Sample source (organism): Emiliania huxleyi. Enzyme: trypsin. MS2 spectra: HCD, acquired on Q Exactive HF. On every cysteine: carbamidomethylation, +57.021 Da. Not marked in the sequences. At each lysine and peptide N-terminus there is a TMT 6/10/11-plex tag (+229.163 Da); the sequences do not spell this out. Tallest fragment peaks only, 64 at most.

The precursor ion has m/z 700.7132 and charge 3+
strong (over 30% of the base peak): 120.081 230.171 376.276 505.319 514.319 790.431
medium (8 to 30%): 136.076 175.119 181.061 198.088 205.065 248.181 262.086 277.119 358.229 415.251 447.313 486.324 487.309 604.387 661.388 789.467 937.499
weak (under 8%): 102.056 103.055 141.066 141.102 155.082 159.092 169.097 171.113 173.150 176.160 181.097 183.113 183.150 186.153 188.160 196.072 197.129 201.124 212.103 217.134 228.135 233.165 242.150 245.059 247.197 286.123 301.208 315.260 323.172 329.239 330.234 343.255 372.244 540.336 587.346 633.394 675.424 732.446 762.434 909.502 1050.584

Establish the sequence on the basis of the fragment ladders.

The precursor is at m/z 700.7132, its charge is 3+, and its neutral mass is 2099.118 Da.

y series from the C-terminal end, starting value H2O + H+ (19.018):
y1 376.276: +357.258 = K(+229.16)
y2 505.319: +129.043 = E
y3 604.387: +99.068 = V
y4 675.424: +71.037 = A
y5 732.446: +57.022 = G
y6 789.467: +57.021 = G
From the last y ion to the intact peptide (MH+): 1310.66 = a gap that this step does not resolve

b ions read from the N-terminal end; the starting point is a proton (1.007):
b1 358.229: +357.222 = Q with the terminal +229.16
b2 415.251: +57.022 = G
b3 514.319: +99.068 = V
b4 661.388: +147.069 = F
b5 790.431: +129.043 = E
b6 937.499: +147.068 = F
b7 1050.584: +113.085 = L/I

Joining the ladders at b 1050.584 and y 789.467: 261.08 = possibly C(+57.02) + T, or M(+15.99) + N

These singly charged ions give only part of the sequence: QGVFEFL(261.08 Da)GGAVEK. Mass does not tell L from I, so L stands for either.

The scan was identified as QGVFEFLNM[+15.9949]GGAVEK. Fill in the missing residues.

NM[+15.9949] accounts for the 261.08 gap (calc. 261.078).
Its calculated mass is 2099.113 Da, and the precursor gives 2099.118.

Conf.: high, 99%
Assigned peaks: {"imm(E)": 102.056, "imm(F)": 120.081, "int(AV)": 171.113, "int(M[+15.9949]G)": 205.065, "int(LN)": 228.135, "whole tag": 230.171, "int(NM[+15.9949])": 262.086, "int(FE)": 277.119, "a1": 330.234, "b1": 358.229, "y1": 376.276, "b2": 415.251, "a3": 486.324, "y2-H2O": 487.309, "y2": 505.319, "b3": 514.319, "y3": 604.387, "a4": 633.394, "b4": 661.388, "y4": 675.424, "y5": 732.446, "a5": 762.434, "y6": 789.467, "b5": 790.431, "a6": 909.502, "b6": 937.499, "b7": 1050.584}